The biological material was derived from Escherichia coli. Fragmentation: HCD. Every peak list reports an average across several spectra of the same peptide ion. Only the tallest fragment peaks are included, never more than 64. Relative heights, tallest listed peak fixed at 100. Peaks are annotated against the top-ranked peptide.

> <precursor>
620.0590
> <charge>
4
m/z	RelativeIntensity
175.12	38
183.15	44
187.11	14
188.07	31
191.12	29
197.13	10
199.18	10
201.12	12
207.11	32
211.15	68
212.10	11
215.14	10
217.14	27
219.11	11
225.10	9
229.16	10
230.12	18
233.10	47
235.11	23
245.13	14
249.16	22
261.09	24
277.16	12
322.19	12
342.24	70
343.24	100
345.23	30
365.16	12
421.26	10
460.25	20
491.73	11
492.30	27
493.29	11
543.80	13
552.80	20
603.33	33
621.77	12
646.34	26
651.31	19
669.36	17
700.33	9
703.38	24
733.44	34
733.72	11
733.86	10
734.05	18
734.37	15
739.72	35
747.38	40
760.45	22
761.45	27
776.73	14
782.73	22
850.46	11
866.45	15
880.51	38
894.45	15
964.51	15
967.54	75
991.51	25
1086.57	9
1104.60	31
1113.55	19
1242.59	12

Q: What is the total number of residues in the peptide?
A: The peptide is 21 residues long.

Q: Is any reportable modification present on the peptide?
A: No reportable modification.

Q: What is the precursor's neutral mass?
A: 2476.207 Da = 4 × (m/z − 1.00728).

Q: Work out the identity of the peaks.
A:
mz,ion
175.12,y1 +R
322.19,y2 +F
421.26,y3 +V
492.30,y4 +A
733.44,y6 +IQ
880.51,y7 +F
967.54,y8 +S
1104.60,y9 +H
552.80,y9^2
739.72,y19^3
782.73,y20^3 +E
261.09,b2 +ME
603.33,y5-NH3
543.80,y9-H2O^2
621.77,b11-H2O^2
233.10,a2
460.25,internal FIQA
493.29,y4+i

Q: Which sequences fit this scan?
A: MESGHRFDAQTLHSFIQAVFR
Assignment confidence: 99%

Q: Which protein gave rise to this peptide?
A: Hydroxycarboxylate dehydrogenase B (hcxB, P30178), residues 1 to 21.

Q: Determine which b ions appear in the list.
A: b2.

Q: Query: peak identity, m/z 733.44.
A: Peak m/z 733.44 -> y6: the last 6 residues (IQAVFR), charge 1+.

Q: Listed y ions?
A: y1, y2, y3, y4, y6, y7, y8, y9, y19 and y20.